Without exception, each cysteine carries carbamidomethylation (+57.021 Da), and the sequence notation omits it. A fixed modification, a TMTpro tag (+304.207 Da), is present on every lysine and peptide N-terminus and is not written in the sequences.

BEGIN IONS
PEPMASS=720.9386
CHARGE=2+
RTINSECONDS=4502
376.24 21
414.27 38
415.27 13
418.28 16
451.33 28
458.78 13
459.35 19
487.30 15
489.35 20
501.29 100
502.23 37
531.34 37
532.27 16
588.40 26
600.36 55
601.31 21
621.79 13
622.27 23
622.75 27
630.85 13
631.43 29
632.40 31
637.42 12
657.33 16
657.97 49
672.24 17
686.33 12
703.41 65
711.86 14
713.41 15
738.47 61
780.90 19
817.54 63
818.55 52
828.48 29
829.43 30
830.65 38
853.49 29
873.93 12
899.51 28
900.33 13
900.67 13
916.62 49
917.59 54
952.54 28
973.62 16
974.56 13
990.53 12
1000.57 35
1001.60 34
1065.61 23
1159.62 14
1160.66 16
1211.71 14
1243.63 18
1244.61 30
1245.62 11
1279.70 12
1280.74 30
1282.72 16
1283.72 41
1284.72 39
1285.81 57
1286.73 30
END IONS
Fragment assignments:
  451.33 y_1 +K
  637.42 y_2 +W
  738.47 y_3 +T
  853.49 y_4 +D
  952.54 y_5 +V
  1065.61 y_6 +L
  376.24 b_1 +A
  489.35 b_2 +L
  588.40 b_3 +V
  703.41 b_4 +D
  990.53 b_6 +TW
  711.86 parent-H2O^2
Proposed sequence: ALVDTWK (90%)
Mods: only the fixed ones
Chemical formula: C55[13C]14H111N11[15N]4O17
Monoisotopic mass: 1439.8633 Da
Intensity explained: 19%
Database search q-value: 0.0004
Measured neutral mass: 1439.863 Da

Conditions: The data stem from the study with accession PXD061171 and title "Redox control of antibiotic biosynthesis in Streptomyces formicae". Origin (species): Streptomyces formicae. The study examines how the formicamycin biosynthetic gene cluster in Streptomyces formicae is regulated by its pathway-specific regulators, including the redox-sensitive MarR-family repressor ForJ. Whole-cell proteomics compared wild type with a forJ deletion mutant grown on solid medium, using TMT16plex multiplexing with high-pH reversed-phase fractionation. Recorded for this sample: material: whole-cell biomass; medium: SFM agar; time: 5 days growth. The digesting enzyme was trypsin. Data were collected with CID fragmentation on Orbitrap Eclipse. The fragment scans are low resolution (about ±0.5 m/z).